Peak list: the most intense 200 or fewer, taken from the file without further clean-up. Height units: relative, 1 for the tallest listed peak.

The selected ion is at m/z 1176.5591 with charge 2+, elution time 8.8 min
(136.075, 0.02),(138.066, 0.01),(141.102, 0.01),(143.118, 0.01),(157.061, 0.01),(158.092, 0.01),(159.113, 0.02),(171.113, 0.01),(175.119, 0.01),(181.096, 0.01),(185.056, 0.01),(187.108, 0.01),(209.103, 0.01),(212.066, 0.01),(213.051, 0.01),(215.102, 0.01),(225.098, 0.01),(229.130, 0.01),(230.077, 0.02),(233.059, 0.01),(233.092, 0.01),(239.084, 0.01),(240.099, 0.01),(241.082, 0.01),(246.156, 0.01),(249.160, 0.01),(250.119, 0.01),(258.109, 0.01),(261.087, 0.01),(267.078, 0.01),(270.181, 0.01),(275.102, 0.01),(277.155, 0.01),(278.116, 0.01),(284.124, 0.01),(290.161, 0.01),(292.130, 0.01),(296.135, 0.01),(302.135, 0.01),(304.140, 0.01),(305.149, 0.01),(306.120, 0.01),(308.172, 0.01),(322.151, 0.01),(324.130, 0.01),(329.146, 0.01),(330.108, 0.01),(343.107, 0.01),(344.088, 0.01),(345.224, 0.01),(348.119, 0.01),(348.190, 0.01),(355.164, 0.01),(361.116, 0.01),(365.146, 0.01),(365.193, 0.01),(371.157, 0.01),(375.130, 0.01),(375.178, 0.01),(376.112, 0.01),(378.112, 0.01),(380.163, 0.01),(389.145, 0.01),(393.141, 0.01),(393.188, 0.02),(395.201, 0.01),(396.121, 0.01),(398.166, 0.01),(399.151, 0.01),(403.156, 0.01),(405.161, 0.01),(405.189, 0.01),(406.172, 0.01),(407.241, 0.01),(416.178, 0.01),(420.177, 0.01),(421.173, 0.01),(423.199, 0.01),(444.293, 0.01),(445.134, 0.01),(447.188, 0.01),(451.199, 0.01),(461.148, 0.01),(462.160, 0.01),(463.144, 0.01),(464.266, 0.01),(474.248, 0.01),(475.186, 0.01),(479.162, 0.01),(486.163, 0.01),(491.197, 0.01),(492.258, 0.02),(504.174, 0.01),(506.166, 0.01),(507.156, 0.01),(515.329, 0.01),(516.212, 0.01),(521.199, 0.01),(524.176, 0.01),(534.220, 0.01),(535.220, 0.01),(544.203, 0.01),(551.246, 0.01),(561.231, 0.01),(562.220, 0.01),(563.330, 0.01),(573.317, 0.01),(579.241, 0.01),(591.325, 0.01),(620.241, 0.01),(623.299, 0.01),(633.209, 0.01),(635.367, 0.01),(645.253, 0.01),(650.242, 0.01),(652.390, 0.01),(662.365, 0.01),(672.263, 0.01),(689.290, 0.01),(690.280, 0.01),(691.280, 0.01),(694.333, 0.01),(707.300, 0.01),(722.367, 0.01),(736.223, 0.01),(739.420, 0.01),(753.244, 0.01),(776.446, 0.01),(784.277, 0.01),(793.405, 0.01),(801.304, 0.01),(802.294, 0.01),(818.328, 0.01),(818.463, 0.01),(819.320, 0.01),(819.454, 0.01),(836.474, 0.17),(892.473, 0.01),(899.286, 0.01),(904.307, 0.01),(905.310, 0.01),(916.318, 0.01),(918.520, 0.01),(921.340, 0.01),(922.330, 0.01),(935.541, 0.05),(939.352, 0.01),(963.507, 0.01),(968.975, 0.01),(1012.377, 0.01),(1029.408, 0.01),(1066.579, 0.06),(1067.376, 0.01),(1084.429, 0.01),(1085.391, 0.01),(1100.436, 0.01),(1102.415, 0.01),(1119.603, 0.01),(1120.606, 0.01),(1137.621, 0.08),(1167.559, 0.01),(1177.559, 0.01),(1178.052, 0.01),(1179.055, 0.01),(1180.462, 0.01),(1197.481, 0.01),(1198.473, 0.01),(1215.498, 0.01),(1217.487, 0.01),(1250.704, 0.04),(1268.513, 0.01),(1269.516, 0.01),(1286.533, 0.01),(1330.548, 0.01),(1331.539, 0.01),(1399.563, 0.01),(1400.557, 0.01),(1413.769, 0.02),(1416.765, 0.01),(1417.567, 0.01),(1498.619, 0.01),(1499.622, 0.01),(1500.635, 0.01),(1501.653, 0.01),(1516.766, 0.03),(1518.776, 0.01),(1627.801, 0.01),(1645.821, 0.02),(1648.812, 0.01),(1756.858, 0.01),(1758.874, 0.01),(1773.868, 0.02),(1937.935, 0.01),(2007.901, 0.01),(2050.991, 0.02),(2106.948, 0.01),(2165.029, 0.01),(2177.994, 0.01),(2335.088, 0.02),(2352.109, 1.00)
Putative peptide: SVDNYQECYLAMVPSHAVVAR
Probability correct: 99%
Mods: none | Monoisotopic mass: 2351.1038 Da | Share of listed intensity explained: 85% | Bonds covered: 19 of 20 | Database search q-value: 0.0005 | Measured neutral mass: 2351.104 Da | Stretches of unproven order: S1-V2
What each peak is: y1 175.12 | y2 246.16 | y3 345.22 | y4 444.29 | y5 515.33 | y6 652.39 | y7 739.42 | y8 836.47 | y9 935.54 | y10 1066.58 | y11 1137.62 | y12 1250.70 | y13 1413.77 | y14 1516.77 | y15 1645.82 | y16 1773.87 | y17(2+) 968.98 | y18 2050.99 | b2 187.11 | b3 302.14 | b4 416.18 | b5 579.24 | b6 707.30 | b8 939.35 | b9 1102.42 | b10 1215.50 | b11 1286.53 | b12 1417.57 | b18 2007.90 | b19 2106.95 | b20 2177.99 | y1-17 158.09 | y2-17 229.13 | y6-17 635.37 | y8-18 818.46 | y8-17 819.45 | y9-17 918.52 | y11-18 1119.60 | y15-18 1627.80 | y16-17 1756.86 | b3-18 284.12 | b4-18 398.17 | b4-17 399.15 | b5-18 561.23 | b5-17 562.22 | b6-18 689.29 | b6-17 690.28 | b7-18 818.33 | b7-17 819.32 | b8-18 921.34 | b8-17 922.33 | b9-17 1085.39 | b10-18 1197.48 | b10-17 1198.47 | b12-18 1399.56 | b12-17 1400.56 | a2 159.11 | a5 551.25 | precursor-18(2+) 1167.56 | precursor 2352.11 | internal-AVV 270.18 | internal-SHA 296.14 | internal-PSH-18 304.14 | internal-HAV 308.17 | internal-PSH 322.15 | internal-VDN 329.15 | internal-QEC-18 343.11 | internal-YLA 348.19 | internal-QEC 361.12 | internal-ECY-18 378.11 | internal-CYL 380.16 | internal-DNY 393.14 | internal-PSHA 393.19 | internal-SHAV 395.20 | internal-ECY 396.12 | internal-NYQ 406.17 | internal-HAVV 407.24 | internal-YQE 421.17 | internal-CYLA 451.20 | internal-PSHAV 492.26 | internal-DNYQ 521.20 | internal-PSHAVV 591.33 | immonium Y 136.08 | b6-17 13C 691.28 | y11-18 13C 1120.61

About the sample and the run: Digestion was done with trypsin. Instrument used: Q Exactive.